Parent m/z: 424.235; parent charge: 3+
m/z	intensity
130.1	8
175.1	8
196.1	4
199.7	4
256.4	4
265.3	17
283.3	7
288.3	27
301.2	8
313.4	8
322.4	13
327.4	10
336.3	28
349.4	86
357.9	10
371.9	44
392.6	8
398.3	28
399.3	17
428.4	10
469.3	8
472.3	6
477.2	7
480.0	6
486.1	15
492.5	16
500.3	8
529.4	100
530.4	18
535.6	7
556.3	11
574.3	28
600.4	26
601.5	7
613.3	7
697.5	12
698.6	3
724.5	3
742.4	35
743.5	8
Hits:
- [Carbamidomethyl]-DKWSPALQIR - uncertain
- D[Carbamidomethyl]KWSPALQIR - outside chance
- DK[Carbamidomethyl]WSPALQIR - outside chance
Peak annotations (first sequence): 175.1: y1; 265.3: y4²⁺; 283.3: b2-H2O; 288.3: y2; 301.2: b2; 327.4: b5-H2O²⁺; 336.3: b5²⁺; 349.4: y6²⁺; 371.9: b6²⁺; 392.6: y7²⁺; 398.3: y3-H2O; 428.4: b7²⁺; 469.3: b3-H2O; 486.1: y8²⁺; 492.5: b8²⁺; 529.4: y4; 530.4: y4 iso1; 556.3: b4-H2O; 574.3: b4; 600.4: y5; 601.5: y5 iso1; 697.5: y6; 698.6: y6 iso1; 724.5: b6-H2O; 742.4: b6; 743.5: b6 iso1

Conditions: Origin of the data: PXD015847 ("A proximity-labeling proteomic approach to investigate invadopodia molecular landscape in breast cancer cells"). Species: Homo sapiens. Recorded for this sample: strain: MDA-MB-231; material: cells; extract: avidin pulldown of biotinylated proteins. The digestion used trypsin. Analysis was carried out on LTQ Orbitrap Velos. The fragment scans are low resolution (about ±0.5 m/z).